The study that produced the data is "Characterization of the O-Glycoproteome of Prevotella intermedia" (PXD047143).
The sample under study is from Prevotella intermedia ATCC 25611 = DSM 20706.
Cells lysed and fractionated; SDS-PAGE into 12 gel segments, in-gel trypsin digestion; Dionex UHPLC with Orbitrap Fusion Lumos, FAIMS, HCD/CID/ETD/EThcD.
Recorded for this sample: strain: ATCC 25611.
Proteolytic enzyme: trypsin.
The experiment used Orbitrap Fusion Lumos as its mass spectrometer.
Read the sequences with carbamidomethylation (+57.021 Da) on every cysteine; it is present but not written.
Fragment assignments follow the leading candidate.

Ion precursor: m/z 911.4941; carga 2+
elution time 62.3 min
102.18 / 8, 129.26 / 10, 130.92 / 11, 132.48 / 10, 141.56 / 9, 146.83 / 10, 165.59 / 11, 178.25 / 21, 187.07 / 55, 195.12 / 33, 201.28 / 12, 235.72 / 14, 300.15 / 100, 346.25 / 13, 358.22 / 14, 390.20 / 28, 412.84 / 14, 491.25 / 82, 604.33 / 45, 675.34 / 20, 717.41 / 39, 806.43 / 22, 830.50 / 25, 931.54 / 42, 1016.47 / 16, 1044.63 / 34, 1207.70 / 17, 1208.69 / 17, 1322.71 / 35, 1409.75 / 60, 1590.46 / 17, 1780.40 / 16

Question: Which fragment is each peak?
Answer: 390.20 -> y3+, 491.25 -> y4+, 604.33 -> y5+, 717.41 -> y6+, 830.50 -> y7+, 931.54 -> y8+, 1044.63 -> y9+, 1207.70 -> y10+, 1322.71 -> y11+, 1409.75 -> y12+, 187.07 -> b2+, 300.15 -> b3+, 1208.69 -> y10+ iso1

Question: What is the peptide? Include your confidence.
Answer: GELLSDYLTLLITNEK (near certain, 99%)

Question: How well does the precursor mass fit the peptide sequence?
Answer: Error in ppm: -1.9 (calculated m/z 911.4958).

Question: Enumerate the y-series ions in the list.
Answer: y3, y4, y5, y6, y7, y8, y9, y10, y11 and y12.

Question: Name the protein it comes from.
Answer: Glycosyltransferase (CTM59_01730, A0A2M8TLQ9), residues 13 to 28 (other genes whose proteins hold it: 8).

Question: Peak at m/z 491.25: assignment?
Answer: It is y4+ at m/z 491.25: the last 4 residues (TNEK), charge 1+.